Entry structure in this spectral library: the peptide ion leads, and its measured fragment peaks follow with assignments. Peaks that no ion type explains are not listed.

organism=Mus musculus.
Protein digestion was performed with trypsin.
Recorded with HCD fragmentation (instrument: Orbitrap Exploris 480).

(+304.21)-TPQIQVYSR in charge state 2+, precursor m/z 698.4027
BEGIN PEAKS
990.541:1000 [y8]
406.263:547 [b1]
631.377:419 [b3]
467.263:347 [int(PQIQ)]
175.120:307 [y1]
566.332:279 [int(PQIQV)]
339.204:271 [int(PQI)]
872.520:194 [b5]
305.215:184 [tag ion]
973.514:156 [y8-NH3]
744.463:155 [b4]
378.268:155 [a1]
765.429:152 [y6]
136.076:146 [immonium Y]
408.189:136 [y3-NH3]
524.285:134 [y4]
652.345:134 [y5]
245.125:119 [y2-NH3]
425.216:91 [y3]
158.093:85 [y1-NH3]
101.072:76 [immonium Q]
603.381:76 [a3]
689.397:66 [parent-H2O 2+]
262.152:64 [y2]
971.589:61 [b6]
112.088:61 [immonium R-NH3]
729.397:56 [int(PQIQVY)]
635.318:55 [y5-NH3]
END PEAKS
Certainty: confident, 99%

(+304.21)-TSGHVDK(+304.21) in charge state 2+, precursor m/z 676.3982
BEGIN PEAKS
451.321:1000 [y1]
687.377:870 [b4]
901.473:748 [b6]
566.349:585 [y2]
665.418:446 [y3]
786.447:379 [b5]
305.215:372 [tag ion]
659.383:371 [a4]
406.263:339 [b1]
946.532:327 [y6]
550.317:300 [b3]
802.478:246 [y4]
493.295:221 [b2]
859.499:180 [y5]
758.452:173 [a5]
378.269:142 [a1]
110.072:97 [immonium H]
282.120:46 [int(SGH)]
667.390:45 [parent-H2O 2+]
465.301:43 [a2]
195.088:42 [int(GH)]
END PEAKS
Certainty: confident, 99%

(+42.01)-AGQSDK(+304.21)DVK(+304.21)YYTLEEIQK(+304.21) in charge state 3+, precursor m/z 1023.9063
BEGIN PEAKS
451.321:1000 [y1]
1048.528:615 [b7]
579.381:594 [y2]
305.215:536 [tag ion]
790.454:338 [b9 2+]
692.466:305 [y3]
871.987:260 [b10 2+]
821.510:251 [y4]
950.553:235 [y5]
562.354:212 [y2-NH3]
1164.684:194 [y7]
1063.637:192 [y6]
1147.596:171 [b8]
1125.106:160 [b14 2+]
953.519:160 [b11 2+]
1189.627:153 [b15 2+]
1327.750:136 [y8]
1004.044:106 [b12 2+]
1060.585:91 [b13 2+]
1119.604:83 [a8]
136.076:82 [immonium Y]
1490.811:82 [y9]
186.088:82 [int(GQ)]
933.501:75 [b6]
1011.598:72 [y11 2+]
962.060:66 [y10 2+]
803.499:64 [y4-H2O]
101.072:62 [immonium Q]
561.371:62 [y2-H2O]
995.039:57 [b12-H2O 2+]
1246.167:55 [b16 2+]
END PEAKS
Certainty: confident, 99%

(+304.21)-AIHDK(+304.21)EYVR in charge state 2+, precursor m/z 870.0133
BEGIN PEAKS
998.600:1000 [y5]
376.253:425 [b1]
175.120:315 [y1]
741.425:305 [b4]
489.337:233 [b2]
1250.687:219 [y7]
437.252:214 [y3]
861.499:170 [parent-NH3 2+]
1363.770:152 [y8]
1113.628:150 [y6]
305.215:137 [tag ion]
348.257:114 [a1]
981.573:108 [y5-NH3]
626.398:95 [b3]
499.804:92 [y5 2+]
566.296:67 [y4]
733.422:63 [b7 2+]
1096.603:62 [y6-NH3]
598.402:52 [a3]
782.957:51 [b8 2+]
651.890:50 [b6 2+]
461.342:47 [a2]
1233.660:47 [y7-NH3]
861.008:45 [parent-H2O 2+]
824.488:44 [int(K(+304.21)EYV)]
274.188:40 [y2]
1302.770:39 [b6]
625.847:32 [y7 2+]
725.419:32 [int(K(+304.21)EY)]
END PEAKS
Certainty: confident, 99%